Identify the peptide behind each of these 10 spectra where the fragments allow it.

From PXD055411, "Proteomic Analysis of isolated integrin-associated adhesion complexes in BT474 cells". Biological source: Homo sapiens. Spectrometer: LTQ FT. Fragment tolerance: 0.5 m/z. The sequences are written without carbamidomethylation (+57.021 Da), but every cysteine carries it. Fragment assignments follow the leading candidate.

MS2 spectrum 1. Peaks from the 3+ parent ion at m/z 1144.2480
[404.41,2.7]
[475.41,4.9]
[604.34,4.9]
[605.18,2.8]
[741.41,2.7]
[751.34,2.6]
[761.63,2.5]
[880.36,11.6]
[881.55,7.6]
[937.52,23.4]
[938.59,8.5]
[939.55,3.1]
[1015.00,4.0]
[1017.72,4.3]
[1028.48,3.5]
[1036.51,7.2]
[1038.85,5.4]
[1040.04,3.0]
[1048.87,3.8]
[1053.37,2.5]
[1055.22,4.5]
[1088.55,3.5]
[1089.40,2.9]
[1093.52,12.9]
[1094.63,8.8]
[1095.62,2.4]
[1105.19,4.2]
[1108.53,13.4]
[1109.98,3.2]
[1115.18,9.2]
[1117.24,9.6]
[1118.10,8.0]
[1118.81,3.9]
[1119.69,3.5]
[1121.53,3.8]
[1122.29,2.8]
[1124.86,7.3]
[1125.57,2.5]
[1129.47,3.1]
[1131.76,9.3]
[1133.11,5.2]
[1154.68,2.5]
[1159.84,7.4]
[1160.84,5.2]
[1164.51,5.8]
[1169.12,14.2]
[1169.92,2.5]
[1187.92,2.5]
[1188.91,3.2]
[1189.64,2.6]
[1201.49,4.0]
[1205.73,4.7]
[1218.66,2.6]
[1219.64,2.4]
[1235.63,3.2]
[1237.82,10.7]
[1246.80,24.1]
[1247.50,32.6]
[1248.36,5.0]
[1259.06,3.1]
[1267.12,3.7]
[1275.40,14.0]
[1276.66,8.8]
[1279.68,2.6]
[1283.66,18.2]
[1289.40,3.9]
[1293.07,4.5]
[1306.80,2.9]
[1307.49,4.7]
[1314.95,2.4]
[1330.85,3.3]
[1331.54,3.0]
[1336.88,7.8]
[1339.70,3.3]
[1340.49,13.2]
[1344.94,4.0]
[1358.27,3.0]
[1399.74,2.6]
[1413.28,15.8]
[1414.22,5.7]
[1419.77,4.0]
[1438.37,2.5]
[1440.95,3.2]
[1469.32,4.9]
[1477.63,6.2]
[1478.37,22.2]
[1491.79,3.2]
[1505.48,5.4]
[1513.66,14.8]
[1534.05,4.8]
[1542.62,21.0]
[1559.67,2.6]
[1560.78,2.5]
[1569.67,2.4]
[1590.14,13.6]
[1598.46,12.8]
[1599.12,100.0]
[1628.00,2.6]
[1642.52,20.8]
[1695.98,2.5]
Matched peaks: nothing assigned
Call: no peptide assigned
Neutral mass: 3429.722 Da

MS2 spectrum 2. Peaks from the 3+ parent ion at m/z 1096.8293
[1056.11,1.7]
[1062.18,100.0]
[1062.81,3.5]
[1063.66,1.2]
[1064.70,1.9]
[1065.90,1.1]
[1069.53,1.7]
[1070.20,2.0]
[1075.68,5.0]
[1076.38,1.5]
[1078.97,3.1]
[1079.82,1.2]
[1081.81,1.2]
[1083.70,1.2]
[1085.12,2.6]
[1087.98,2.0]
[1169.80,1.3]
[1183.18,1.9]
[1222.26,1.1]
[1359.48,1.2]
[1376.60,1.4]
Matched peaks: nothing assigned
Call: no confident match
Neutral mass: 3287.466 Da

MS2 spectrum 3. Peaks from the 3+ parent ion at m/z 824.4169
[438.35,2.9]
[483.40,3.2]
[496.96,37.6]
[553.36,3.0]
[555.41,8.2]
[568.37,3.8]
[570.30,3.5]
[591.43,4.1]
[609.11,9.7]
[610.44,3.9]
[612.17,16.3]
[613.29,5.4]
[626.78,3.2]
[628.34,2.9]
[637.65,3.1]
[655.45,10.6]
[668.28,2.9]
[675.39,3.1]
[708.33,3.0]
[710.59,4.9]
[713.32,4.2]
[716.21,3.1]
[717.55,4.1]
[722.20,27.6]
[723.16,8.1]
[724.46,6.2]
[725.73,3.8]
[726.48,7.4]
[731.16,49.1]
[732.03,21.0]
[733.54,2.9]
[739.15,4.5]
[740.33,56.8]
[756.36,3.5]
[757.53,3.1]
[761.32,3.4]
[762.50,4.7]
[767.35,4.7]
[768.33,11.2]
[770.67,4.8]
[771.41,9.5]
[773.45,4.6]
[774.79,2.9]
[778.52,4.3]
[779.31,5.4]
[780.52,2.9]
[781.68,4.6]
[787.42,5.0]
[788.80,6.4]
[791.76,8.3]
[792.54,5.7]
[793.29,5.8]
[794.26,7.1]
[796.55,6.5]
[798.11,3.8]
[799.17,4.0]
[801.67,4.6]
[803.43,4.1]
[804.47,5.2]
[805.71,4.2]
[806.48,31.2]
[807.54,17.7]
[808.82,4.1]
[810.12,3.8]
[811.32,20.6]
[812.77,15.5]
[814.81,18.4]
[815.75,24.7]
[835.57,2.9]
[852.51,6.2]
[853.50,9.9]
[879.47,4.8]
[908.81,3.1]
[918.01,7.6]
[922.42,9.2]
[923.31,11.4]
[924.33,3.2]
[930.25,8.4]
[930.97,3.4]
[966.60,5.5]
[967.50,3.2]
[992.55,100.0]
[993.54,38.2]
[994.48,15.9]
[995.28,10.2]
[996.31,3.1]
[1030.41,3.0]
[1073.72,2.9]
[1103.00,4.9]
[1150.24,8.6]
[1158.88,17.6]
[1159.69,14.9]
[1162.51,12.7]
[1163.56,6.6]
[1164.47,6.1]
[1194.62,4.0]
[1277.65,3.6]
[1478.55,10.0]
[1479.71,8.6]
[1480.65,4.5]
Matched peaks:
* 555.41 = y5
* 612.17 = y6 +G
* 879.47 = y9 +GPI
* 992.55 = y10 +P(ox)
* 496.96 = y10^2
* 1162.51 = y12 +GL
* 1277.65 = y13 +N(deam)
* 966.60 = y20^2
* 1030.41 = y22^2 +AG
* 1158.88 = y25^2 +P(ox)GS
* 1194.62 = b14
* 655.45 = b15^2 +N(deam)
* 740.33 = b17^2 +GL
* 930.25 = b21^2
* 731.16 = b17-18^2
* 613.29 = y6 isotope
* 993.54 = y10 isotope
* 1163.56 = y12 isotope
Call: GPP(ox)GSAGAP(ox)GKDGLN(deam)GLP(ox)GPIGPP(ox)GP(ox)R
Certainty: 0.50
Other possibilities: GPP(ox)GSAGAP(ox)GKDGLNGLP(ox)GPIGPP(ox)GP(ox)R via the M+1 peak (confidence 0.05); GPP(ox)GSAGAP(ox)GKDGLNGLP(ox)GPIGP(ox)P(ox)GPR via the M+1 peak (confidence 0.05); GPP(ox)GSAGAP(ox)GKDGLNGLP(ox)GPIGP(ox)PGP(ox)R via the M+1 peak (confidence 0.05)
Neutral mass: 2470.229 Da

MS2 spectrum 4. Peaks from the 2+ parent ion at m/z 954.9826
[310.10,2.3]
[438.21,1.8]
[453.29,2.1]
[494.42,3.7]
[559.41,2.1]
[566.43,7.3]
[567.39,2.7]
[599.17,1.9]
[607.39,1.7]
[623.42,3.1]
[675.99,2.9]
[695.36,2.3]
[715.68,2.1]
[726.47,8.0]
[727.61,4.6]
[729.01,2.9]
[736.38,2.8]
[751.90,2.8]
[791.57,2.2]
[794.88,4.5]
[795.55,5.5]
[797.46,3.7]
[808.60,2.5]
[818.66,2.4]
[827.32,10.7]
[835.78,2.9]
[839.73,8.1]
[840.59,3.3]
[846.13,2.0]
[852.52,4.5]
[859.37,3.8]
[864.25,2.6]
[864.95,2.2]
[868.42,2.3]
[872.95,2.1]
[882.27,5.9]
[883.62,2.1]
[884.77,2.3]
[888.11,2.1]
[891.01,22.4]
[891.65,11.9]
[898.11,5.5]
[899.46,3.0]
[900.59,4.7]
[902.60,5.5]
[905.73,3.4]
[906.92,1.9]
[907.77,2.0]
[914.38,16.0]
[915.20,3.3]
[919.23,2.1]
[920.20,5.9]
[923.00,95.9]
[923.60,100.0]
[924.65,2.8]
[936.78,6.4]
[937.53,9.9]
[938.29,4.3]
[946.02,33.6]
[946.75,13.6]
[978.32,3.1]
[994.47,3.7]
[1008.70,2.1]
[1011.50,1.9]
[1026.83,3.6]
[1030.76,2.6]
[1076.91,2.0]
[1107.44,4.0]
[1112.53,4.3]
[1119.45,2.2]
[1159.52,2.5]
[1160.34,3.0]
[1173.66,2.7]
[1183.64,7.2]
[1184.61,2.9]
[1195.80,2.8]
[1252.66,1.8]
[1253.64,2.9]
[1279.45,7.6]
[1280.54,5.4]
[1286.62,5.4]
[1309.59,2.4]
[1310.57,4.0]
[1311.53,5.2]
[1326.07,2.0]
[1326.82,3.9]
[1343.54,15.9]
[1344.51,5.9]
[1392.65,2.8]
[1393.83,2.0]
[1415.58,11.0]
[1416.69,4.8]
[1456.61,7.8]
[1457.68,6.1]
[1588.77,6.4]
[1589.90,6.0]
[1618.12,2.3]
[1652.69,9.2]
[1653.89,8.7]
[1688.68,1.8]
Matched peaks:
* 623.42 = y5
* 736.38 = y6 +L
* 1112.53 = y9 +TQM(ox)
* 1183.64 = y10 +A
* 1343.54 = y11 +C
* 1456.61 = y12 +I
* 1652.69 = y14 +PV
* 827.32 = y14^2
* 891.01 = y15^2 +K
* 453.29 = b5
* 566.43 = b6 +I
* 726.47 = b7 +C
* 797.46 = b8 +A
* 1173.66 = b11 +TQM(ox)
* 1286.62 = b12 +L
* 1415.58 = b13 +E
* 994.47 = y8-17
* 946.02 = p-18^2
* 946.75 = p-17^2
* 567.39 = b6 isotope
* 727.61 = b7 isotope
* 1184.61 = y10 isotope
* 1344.51 = y11 isotope
* 1416.69 = b13 isotope
* 1457.68 = y12 isotope
Call: AGKPVICATQM(ox)LESMIK(ox)
Certainty: 0.99
Calculated mass: 1907.9519 Da | Species: Homo sapiens | Neutral mass: 1907.951 Da

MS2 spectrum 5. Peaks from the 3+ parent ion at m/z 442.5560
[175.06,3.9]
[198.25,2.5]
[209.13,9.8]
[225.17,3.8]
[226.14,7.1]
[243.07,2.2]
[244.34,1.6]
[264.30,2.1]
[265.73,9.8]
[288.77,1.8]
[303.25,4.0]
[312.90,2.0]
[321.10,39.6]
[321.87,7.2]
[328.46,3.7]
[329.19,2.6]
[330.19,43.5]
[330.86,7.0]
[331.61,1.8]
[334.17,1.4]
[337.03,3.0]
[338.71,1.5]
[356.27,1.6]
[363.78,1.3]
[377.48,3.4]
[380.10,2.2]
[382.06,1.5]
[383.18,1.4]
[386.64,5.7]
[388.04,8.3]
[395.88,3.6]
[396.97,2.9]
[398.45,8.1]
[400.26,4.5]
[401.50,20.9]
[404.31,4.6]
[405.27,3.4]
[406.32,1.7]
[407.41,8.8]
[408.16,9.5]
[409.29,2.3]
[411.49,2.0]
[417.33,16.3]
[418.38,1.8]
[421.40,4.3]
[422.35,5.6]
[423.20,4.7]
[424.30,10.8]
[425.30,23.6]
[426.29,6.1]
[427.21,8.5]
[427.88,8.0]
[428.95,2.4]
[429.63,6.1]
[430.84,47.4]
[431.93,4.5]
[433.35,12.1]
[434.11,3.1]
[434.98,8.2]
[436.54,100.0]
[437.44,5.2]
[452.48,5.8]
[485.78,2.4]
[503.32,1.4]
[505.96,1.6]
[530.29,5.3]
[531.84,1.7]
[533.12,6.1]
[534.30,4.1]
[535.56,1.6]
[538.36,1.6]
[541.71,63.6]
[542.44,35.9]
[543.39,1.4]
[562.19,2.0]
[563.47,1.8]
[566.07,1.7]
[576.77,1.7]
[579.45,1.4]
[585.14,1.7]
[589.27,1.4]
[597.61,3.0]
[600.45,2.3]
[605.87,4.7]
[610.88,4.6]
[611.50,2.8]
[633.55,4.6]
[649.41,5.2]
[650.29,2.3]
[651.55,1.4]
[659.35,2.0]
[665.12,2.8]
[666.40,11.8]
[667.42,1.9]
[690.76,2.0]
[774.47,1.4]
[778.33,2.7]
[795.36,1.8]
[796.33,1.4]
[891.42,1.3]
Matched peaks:
* 175.06 = y1 +R
* 303.25 = y2 +K
* 417.33 = y3 +N
* 209.13 = y3^2
* 530.29 = y4 +I
* 265.73 = y4^2
* 330.19 = y5^2 +E
* 388.04 = y6^2 +D
* 605.87 = y9^2 +K(ox)YE
* 422.35 = b3 +NK(ox)Y
* 666.40 = b5 +ED
* 398.45 = b6^2 +E
* 436.54 = p-18^3
* 418.38 = y3 isotope
* 667.42 = b5 isotope
Call: NK(ox)YEDEINKR via the M+1 peak
Certainty: 0.99
Calculated mass: 1323.6419 Da | Neutral mass: 1324.646 Da (M+1 peak)

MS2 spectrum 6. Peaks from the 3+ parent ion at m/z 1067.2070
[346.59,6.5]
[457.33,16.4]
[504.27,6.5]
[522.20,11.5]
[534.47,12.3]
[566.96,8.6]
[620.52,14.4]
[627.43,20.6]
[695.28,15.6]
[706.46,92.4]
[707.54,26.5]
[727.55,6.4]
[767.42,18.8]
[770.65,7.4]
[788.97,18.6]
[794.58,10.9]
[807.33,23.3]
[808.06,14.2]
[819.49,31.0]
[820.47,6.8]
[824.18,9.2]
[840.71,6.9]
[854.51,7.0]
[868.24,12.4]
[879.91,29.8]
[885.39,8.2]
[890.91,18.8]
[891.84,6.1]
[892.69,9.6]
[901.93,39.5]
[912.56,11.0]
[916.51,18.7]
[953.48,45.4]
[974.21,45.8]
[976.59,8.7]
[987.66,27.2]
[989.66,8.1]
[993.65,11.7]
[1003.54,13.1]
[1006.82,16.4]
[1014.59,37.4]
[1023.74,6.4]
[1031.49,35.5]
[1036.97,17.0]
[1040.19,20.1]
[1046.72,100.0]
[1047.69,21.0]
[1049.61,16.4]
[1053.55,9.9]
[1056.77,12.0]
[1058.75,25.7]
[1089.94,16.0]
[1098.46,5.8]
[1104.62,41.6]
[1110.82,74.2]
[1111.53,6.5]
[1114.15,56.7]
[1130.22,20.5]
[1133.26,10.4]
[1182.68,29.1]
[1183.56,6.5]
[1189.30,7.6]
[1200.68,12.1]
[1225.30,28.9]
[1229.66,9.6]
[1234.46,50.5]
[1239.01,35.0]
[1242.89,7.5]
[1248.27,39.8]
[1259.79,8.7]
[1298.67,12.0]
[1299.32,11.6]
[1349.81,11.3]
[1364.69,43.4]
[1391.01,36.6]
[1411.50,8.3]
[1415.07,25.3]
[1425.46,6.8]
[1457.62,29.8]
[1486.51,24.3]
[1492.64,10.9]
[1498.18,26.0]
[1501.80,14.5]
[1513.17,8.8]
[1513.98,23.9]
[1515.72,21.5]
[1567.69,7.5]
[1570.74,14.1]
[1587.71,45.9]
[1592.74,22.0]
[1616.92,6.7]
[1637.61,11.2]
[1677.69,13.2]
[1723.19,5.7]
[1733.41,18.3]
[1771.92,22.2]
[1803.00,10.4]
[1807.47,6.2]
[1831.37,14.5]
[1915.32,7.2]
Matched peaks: nothing assigned
Call: unidentified
Neutral mass: 3198.599 Da

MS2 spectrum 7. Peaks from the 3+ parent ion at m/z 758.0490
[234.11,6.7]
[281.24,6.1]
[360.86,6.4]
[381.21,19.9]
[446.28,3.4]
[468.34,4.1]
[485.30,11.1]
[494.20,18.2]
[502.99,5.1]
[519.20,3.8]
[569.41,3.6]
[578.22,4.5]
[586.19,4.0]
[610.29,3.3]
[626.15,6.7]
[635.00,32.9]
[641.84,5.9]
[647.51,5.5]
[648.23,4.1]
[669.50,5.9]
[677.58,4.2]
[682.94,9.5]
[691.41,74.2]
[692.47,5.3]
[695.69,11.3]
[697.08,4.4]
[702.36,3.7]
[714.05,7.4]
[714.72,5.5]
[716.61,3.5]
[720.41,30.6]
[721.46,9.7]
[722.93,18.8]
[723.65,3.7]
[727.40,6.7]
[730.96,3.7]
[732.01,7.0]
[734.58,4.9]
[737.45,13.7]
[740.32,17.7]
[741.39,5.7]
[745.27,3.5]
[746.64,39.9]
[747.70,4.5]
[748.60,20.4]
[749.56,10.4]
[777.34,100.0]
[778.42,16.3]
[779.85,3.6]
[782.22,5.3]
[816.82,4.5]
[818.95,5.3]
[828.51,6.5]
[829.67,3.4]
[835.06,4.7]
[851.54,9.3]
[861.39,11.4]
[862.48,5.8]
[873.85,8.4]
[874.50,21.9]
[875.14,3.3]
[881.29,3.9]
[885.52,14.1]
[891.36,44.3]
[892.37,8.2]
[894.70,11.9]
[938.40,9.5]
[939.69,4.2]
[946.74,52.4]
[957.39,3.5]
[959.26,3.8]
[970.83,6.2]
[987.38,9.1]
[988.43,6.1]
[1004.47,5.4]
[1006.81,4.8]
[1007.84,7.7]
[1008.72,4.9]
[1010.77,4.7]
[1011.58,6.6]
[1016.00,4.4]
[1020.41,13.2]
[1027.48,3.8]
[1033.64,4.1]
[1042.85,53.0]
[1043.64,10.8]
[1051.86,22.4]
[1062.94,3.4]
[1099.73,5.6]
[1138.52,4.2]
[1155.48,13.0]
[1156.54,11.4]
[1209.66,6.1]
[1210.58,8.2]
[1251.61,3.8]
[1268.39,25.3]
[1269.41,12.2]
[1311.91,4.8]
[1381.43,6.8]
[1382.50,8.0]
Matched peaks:
* 234.11 = y2 +SK
* 381.21 = y3 +M(ox)
* 494.20 = y4 +I
* 720.41 = y6 +PE
* 777.34 = y7 +G
* 891.36 = y8 +N
* 1004.47 = y9 +I
* 779.85 = y13^2
* 894.70 = y16^2 +TGA
* 1016.00 = y18^2 +NE
* 1051.86 = y19^2 +A
* 485.30 = b5
* 586.19 = b6 +T
* 861.39 = b9 +GAF
* 1155.48 = b11 +FF
* 578.22 = b11^2
* 635.00 = b12^2 +L
* 691.41 = b13^2 +I
* 748.60 = b14^2 +N
* 946.74 = b18^2
* 1020.41 = b19^2 +M(ox)
* 702.36 = y6-18
* 987.38 = y9-17
* 885.52 = y16-18^2
* 1138.52 = b11-17
* 721.46 = y6 isotope
* 778.42 = y7 isotope
* 862.48 = b9 isotope
* 892.37 = y8 isotope
* 988.43 = y9-17 isotope
* 1156.54 = b11 isotope
Call: AVANETGAFFFLINGPEIM(ox)SK
Certainty: 0.99
Calculated mass: 2271.1246 Da | Species: Homo sapiens | Neutral mass: 2271.125 Da

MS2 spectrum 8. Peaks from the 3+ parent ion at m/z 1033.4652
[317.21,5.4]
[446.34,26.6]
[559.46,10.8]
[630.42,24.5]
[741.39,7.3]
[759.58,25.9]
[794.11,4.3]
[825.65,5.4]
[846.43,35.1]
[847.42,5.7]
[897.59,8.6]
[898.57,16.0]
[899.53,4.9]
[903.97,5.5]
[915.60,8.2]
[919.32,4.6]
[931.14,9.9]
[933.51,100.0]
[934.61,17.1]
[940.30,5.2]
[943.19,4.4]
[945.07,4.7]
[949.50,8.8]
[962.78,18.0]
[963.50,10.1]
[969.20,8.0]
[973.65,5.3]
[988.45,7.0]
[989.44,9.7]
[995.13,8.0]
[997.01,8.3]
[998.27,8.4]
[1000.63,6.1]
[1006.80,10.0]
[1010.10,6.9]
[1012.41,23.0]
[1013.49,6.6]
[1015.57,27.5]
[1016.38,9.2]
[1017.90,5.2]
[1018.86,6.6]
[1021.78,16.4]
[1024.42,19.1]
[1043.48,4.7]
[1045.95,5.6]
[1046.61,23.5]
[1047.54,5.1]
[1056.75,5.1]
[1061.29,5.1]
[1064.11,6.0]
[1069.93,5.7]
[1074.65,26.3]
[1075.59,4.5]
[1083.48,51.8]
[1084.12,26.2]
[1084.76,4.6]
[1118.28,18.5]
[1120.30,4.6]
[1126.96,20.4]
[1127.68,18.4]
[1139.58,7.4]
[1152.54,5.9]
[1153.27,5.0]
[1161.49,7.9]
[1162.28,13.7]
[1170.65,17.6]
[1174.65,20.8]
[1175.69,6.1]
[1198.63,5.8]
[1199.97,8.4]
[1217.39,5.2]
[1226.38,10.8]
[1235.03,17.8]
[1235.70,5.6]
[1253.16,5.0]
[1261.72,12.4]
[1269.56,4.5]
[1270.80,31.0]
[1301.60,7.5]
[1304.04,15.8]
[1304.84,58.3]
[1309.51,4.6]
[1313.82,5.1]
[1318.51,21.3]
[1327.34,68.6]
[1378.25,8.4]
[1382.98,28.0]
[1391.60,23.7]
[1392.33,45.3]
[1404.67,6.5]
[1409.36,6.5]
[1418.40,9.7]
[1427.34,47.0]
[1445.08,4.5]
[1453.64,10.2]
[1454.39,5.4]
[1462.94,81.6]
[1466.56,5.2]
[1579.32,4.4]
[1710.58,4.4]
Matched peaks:
* 317.21 = y3 +AAR
* 446.34 = y4 +E
* 559.46 = y5 +L
* 630.42 = y6 +A
* 759.58 = y7 +E
* 846.43 = y8 +S
* 933.51 = y9 +S
* 1046.61 = y10 +L
* 1174.65 = y11 +Q
* 1199.97 = y21^2
* 1304.84 = y23^2 +PL
* 1378.25 = y24^2 +F
* 1301.60 = b11
* 898.57 = b15^2
* 1083.48 = b18^2 +EQL
* 1126.96 = b19^2 +S
* 1170.65 = b20^2 +S
* 1235.03 = b21^2 +E
* 1270.80 = b22^2 +A
* 1327.34 = b23^2 +L
* 1391.60 = b24^2 +E
* 1427.34 = b25^2 +A
* 1462.94 = b26^2 +A
* 915.60 = y9-18
* 1074.65 = b18-18^2
* 1118.28 = b19-18^2
* 1261.72 = b22-18^2
* 1418.40 = b25-18^2
* 1453.64 = b26-18^2
* 847.42 = y8 isotope
* 934.61 = y9 isotope
* 1047.54 = y10 isotope
* 1175.69 = y11 isotope
Call: VDEFPLCGHM(ox)VSDEYEQLSSEALEAAR
Certainty: 0.95
Calculated mass: 3097.3645 Da | Species: Homo sapiens | Neutral mass: 3097.374 Da

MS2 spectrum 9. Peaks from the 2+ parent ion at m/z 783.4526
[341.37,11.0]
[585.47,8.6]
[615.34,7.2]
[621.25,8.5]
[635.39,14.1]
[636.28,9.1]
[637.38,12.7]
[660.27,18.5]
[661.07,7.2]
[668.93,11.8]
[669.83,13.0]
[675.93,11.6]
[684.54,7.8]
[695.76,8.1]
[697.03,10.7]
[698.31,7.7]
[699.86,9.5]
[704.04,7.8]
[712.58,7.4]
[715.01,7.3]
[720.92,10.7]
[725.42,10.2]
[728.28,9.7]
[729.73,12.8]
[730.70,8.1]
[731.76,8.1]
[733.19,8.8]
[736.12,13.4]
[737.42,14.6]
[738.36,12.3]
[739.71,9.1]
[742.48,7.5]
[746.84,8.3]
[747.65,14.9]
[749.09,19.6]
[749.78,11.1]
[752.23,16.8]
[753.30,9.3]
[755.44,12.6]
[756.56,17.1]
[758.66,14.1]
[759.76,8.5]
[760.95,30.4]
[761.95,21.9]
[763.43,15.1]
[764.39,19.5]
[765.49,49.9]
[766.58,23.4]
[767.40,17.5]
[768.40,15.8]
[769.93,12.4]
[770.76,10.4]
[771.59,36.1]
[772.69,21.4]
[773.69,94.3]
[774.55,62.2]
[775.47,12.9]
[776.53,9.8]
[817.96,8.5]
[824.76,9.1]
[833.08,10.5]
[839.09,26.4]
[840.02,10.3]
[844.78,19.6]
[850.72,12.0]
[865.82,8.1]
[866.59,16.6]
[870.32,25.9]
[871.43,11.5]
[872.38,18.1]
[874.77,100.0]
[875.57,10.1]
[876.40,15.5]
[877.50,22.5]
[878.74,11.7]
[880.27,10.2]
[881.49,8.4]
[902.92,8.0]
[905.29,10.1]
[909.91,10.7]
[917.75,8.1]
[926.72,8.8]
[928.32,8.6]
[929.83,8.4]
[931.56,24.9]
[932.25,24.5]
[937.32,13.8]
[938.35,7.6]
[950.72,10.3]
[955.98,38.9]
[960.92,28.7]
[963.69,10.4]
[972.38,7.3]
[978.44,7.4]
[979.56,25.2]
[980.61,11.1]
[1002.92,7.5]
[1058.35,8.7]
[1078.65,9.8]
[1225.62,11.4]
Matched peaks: nothing assigned
Call: unidentified
Neutral mass: 1564.891 Da

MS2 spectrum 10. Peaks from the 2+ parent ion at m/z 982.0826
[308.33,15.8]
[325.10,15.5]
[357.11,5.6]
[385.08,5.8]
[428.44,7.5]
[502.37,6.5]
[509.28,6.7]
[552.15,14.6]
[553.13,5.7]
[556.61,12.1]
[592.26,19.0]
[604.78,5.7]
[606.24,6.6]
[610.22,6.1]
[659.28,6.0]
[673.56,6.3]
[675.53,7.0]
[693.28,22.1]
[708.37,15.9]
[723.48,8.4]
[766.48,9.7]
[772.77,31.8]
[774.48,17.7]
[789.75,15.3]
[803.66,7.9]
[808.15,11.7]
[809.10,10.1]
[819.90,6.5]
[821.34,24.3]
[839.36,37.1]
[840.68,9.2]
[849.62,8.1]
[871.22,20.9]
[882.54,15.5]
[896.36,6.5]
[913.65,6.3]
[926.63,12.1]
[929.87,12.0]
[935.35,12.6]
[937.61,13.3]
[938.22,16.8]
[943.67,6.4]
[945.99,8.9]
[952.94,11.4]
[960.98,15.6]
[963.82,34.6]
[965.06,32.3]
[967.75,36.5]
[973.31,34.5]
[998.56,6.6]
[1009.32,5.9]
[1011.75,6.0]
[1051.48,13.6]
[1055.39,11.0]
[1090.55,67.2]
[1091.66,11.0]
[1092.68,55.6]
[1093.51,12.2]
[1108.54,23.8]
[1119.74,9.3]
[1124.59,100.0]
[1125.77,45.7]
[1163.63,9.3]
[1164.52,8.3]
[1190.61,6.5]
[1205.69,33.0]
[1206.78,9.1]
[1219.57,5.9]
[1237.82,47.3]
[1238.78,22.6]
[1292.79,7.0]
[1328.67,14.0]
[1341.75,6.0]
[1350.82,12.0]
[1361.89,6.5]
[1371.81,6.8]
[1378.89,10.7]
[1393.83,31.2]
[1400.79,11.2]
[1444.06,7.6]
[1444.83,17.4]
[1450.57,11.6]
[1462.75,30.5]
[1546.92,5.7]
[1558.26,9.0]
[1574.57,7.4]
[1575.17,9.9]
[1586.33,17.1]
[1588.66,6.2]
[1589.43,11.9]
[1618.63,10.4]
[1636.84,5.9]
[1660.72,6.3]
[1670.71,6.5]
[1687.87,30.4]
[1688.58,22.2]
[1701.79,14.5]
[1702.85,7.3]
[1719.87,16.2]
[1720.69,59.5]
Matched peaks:
* 502.37 = y4
* 913.65 = y8
* 1124.59 = y10 +PN
* 1237.82 = y11 +L
* 1393.83 = y13 +GV
* 1450.57 = y14 +G
* 385.08 = b4
* 839.36 = b9
* 1163.63 = b12 +PNI
* 1687.87 = b17
* 896.36 = y8-17
* 552.15 = b6-18
* 610.22 = b7-17
* 708.37 = b8-18
* 821.34 = b9-18
* 1444.83 = b15-17
* 357.11 = a4
* 1546.92 = a16
* 973.31 = p-18^2
* 1125.77 = y10 isotope
* 1164.52 = b12 isotope
* 1238.78 = y11 isotope
Call: VTIAQGGVLPNIQAVLLP(ox)K(ox)
Certainty: 0.99
Calculated mass: 1962.1514 Da | Neutral mass: 1962.151 Da